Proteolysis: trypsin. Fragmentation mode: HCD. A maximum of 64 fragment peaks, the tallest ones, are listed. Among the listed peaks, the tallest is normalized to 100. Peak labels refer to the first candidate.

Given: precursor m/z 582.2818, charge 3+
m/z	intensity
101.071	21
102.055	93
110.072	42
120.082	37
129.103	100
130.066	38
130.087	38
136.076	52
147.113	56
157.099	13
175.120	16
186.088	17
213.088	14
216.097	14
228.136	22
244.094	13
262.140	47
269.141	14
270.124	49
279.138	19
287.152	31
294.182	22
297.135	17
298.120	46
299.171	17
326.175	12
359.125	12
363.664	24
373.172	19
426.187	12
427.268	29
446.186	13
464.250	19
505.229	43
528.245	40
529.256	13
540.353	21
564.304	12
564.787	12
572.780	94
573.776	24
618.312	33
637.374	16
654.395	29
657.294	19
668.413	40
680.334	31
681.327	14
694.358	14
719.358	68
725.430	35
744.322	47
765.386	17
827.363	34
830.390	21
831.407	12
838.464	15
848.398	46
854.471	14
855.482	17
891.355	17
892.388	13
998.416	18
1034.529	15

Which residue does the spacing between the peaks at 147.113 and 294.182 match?
Spacing 147.069 -> phenylalanine (F), residue mass 147.068.

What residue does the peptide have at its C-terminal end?
K, lysine.

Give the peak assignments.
{"147.113": "y1", "294.182": "y2", "528.245": "y4", "657.294": "y5", "744.322": "y6", "891.355": "y7", "446.186": "y7++", "427.268": "b4", "540.353": "b5", "654.395": "b6", "725.430": "b7", "854.471": "b8", "129.103": "y1-H2O", "130.087": "y1-NH3", "464.250": "y4-CH4SO", "363.664": "y6-H2O++", "827.363": "y7-CH4SO", "637.374": "b6-NH3", "299.171": "LNA internal", "102.055": "immonium E", "120.082": "immonium F"}

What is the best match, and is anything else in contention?
KLNALNAEM[+15.9949]SESM[+15.9949]FK, very high, 99%
Likely co-fragmented peptide: QWETLNEDK (2+, m/z 581.78): y2 262.140, y4 505.229, y5 618.312, y6 719.358, y7 848.398